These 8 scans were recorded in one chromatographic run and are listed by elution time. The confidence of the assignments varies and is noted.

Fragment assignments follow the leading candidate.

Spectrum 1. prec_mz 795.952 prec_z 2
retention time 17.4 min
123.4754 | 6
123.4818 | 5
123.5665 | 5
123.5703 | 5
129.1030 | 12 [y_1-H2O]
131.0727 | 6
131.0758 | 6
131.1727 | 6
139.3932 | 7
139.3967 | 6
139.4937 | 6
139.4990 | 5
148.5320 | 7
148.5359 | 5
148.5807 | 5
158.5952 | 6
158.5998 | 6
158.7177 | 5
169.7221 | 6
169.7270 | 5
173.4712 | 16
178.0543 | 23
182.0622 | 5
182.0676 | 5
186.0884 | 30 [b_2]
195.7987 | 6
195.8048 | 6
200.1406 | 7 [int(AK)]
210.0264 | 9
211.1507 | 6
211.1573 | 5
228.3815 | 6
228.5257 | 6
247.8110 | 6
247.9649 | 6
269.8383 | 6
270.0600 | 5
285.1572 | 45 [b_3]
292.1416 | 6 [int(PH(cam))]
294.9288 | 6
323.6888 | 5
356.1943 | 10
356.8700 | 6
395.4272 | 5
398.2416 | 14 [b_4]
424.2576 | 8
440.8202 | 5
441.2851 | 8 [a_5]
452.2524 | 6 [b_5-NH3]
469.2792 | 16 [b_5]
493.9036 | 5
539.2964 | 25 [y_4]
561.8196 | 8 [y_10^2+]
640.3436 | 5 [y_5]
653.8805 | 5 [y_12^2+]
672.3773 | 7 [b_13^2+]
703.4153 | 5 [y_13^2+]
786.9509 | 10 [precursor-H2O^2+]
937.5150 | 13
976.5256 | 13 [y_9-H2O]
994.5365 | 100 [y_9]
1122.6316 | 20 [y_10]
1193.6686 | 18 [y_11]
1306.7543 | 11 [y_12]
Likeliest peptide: GQVLAKPGSITPH(cam)TK - 0.75 / anything else - 0.25
Observed mass: 1589.889 Da

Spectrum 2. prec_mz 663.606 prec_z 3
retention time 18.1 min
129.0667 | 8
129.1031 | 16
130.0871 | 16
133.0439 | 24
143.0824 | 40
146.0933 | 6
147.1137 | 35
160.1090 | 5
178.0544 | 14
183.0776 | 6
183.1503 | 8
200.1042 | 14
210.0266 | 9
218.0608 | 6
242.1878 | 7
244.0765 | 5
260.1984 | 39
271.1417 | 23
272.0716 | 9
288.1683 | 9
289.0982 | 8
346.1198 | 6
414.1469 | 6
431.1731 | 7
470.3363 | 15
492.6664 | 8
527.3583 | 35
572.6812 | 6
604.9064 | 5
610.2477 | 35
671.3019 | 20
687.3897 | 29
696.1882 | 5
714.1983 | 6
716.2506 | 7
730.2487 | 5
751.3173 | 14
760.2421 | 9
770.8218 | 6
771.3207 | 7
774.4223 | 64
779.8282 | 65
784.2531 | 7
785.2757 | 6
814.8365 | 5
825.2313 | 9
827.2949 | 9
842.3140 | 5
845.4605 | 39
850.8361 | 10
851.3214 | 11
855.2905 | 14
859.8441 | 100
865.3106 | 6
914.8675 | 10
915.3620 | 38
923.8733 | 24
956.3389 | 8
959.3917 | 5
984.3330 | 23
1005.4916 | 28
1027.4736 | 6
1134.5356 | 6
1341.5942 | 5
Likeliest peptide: unassigned
Observed mass: 1987.796 Da

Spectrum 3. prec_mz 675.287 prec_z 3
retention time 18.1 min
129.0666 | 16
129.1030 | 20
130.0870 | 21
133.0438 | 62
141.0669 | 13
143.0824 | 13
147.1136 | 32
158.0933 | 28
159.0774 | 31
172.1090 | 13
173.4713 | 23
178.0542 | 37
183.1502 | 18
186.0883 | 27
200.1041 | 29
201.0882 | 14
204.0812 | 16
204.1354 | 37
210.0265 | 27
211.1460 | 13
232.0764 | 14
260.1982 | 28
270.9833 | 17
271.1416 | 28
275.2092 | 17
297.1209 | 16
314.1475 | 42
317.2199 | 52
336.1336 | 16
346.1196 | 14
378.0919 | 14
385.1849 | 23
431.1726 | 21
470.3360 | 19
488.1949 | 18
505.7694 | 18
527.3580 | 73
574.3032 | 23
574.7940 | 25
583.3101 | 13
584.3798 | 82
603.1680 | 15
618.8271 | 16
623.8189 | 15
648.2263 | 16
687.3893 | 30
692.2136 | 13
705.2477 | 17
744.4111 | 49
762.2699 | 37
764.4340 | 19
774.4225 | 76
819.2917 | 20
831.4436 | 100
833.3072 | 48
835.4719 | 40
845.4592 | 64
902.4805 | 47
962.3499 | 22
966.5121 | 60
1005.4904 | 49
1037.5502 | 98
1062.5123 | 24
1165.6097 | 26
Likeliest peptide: unidentified
Observed mass: 2022.839 Da

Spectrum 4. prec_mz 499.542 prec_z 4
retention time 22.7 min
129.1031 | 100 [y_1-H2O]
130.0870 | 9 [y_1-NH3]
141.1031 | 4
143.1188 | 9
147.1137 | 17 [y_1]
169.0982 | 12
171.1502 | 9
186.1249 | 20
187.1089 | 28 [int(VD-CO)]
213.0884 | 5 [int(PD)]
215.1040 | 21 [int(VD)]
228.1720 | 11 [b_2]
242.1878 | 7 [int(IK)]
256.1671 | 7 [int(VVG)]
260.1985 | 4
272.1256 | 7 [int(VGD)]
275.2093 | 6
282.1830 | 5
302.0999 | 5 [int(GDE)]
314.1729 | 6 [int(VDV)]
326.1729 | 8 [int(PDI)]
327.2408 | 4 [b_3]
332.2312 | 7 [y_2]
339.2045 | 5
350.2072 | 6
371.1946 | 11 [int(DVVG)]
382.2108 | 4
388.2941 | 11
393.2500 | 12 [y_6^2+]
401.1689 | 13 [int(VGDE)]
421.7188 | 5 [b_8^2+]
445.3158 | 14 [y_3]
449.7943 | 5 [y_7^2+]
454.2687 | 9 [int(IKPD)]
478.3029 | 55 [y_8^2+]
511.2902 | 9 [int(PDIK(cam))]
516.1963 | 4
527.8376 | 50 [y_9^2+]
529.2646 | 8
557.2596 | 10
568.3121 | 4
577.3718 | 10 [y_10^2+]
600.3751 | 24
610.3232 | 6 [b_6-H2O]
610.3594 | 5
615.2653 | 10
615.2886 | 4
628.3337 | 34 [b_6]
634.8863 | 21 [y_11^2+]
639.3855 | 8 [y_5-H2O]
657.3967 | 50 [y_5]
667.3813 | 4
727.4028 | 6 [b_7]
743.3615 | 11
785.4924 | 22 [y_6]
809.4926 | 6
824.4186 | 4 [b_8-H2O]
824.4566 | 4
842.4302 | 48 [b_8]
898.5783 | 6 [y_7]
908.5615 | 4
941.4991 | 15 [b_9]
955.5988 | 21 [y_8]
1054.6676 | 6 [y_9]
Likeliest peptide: VKVGDEVDVVGIKPDIK(cam)K - 0.50 / VKVGDEVDVVGIKPD(cam)IKK - 0.25 / anything else - 0.25
The fragments leave the site open.
Observed mass: 1994.139 Da

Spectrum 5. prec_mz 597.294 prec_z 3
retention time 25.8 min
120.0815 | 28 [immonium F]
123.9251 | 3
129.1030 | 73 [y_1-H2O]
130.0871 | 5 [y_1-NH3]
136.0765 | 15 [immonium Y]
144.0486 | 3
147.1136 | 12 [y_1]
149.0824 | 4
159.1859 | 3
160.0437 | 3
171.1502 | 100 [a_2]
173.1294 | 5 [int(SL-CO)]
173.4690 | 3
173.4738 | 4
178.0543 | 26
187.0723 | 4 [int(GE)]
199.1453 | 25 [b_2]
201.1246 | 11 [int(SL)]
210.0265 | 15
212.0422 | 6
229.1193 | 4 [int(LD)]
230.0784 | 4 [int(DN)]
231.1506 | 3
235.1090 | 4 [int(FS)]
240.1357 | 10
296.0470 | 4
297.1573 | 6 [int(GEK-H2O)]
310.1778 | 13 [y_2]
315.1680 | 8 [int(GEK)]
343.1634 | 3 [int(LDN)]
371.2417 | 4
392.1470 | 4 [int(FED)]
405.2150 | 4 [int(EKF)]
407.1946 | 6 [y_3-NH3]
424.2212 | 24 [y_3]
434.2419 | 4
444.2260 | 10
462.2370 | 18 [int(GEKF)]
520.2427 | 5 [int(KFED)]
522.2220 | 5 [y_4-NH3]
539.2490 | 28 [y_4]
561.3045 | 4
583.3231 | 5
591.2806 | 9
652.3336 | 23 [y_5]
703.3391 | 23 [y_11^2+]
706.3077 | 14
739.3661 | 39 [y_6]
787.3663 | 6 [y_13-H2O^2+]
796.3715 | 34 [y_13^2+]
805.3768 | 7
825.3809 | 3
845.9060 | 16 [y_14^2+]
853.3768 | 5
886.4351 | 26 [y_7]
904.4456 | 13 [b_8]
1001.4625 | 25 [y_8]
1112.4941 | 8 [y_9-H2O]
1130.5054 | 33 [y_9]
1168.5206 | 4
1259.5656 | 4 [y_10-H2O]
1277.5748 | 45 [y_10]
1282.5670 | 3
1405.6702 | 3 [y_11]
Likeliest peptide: VVGEKFEDFSLDNYK - 0.99
Molecular formula: C82H120N18O27; Observed mass: 1788.860 Da; Termini: one end was not made by the enzyme

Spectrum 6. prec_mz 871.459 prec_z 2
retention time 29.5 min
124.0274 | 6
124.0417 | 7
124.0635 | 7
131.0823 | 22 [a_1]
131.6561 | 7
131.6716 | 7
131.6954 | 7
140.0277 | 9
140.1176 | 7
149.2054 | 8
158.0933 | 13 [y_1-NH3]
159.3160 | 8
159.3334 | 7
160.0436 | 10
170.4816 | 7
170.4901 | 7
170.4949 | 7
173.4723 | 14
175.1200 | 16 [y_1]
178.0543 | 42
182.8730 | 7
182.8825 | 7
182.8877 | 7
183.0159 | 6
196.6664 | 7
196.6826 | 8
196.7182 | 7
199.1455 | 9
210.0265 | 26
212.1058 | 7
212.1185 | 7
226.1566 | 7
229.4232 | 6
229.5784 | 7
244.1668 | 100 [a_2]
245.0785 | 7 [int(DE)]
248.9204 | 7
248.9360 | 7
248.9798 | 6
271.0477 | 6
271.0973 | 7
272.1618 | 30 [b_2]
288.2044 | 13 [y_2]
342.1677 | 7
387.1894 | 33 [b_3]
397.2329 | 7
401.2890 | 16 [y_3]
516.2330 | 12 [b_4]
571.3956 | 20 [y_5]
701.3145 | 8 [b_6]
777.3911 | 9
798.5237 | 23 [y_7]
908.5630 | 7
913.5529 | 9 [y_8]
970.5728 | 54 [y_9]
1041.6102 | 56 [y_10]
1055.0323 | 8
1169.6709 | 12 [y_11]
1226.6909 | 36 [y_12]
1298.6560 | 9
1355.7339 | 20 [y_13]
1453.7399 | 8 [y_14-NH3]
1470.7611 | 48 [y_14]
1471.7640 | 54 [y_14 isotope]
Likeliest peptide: (cam)-TLDEGQAGDNLGLLLR - 0.45 / anything else - 0.55
Observed mass: 1740.903 Da

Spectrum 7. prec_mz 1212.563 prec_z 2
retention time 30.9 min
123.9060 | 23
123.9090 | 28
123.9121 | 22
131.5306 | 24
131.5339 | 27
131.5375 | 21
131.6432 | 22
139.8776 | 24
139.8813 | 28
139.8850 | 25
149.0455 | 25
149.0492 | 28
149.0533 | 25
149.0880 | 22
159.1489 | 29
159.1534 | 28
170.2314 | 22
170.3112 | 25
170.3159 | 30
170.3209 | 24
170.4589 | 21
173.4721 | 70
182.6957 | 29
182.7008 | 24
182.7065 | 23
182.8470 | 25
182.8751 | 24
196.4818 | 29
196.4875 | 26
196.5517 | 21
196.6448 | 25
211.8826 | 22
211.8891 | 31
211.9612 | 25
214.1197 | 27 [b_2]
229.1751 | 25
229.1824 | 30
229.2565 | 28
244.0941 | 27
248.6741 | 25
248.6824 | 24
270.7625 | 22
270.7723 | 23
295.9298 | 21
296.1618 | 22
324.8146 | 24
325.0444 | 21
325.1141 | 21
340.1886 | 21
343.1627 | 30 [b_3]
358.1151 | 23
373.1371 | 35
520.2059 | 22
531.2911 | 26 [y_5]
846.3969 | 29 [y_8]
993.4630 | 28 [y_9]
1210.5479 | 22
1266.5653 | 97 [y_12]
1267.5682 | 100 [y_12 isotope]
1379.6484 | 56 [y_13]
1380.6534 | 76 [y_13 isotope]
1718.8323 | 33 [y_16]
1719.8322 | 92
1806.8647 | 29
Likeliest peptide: VNEEFSPEILGSEFGEEGEGLR - 0.90
Molecular formula: C105H158N26O40; Observed mass: 2423.111 Da; Termini: one end was not made by the enzyme

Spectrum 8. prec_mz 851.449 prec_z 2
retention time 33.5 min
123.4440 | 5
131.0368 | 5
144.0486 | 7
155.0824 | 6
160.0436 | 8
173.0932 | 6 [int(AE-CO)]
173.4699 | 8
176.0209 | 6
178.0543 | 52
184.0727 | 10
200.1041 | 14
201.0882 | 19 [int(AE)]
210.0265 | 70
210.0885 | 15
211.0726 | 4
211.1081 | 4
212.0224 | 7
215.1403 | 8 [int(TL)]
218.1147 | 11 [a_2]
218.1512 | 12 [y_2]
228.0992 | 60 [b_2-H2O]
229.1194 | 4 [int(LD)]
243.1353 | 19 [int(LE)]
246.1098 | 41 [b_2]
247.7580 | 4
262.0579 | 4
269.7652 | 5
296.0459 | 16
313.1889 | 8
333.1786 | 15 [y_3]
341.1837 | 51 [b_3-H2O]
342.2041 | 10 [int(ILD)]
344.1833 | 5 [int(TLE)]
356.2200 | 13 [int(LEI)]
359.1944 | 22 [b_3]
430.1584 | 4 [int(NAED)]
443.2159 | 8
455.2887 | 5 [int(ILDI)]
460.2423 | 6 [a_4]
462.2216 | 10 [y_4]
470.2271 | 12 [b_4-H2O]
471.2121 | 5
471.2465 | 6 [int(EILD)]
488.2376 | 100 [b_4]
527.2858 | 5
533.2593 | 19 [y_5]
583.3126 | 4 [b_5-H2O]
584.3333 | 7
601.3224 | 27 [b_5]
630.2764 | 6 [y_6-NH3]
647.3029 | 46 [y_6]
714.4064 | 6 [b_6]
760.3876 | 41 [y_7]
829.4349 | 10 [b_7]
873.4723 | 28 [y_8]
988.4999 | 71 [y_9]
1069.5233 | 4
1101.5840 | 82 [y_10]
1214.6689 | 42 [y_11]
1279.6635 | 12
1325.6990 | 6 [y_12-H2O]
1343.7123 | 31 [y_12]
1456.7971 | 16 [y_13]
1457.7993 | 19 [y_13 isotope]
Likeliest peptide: (cam)-STLEILDIINAEDAK - 0.45 / anything else - 0.55
Observed mass: 1700.883 Da

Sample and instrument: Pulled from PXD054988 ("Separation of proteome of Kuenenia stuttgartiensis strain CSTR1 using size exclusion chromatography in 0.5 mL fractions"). Taxonomy: Candidatus Kuenenia stuttgartensis. Cell extract of the anammox bacterium Kuenenia stuttgartiensis strain CSTR1 was separated by size exclusion chromatography into 0.5 mL fractions. Each fraction and the crude extract were analysed by shotgun proteomics to map protein elution profiles. Sample details: run type: fraction series; strain: CSTR1; material: cell extract; extract: size exclusion fraction F18 (0.5 mL); fraction: F18. The digesting enzyme was trypsin. Fragment spectra were generated by HCD and measured on Orbitrap Fusion.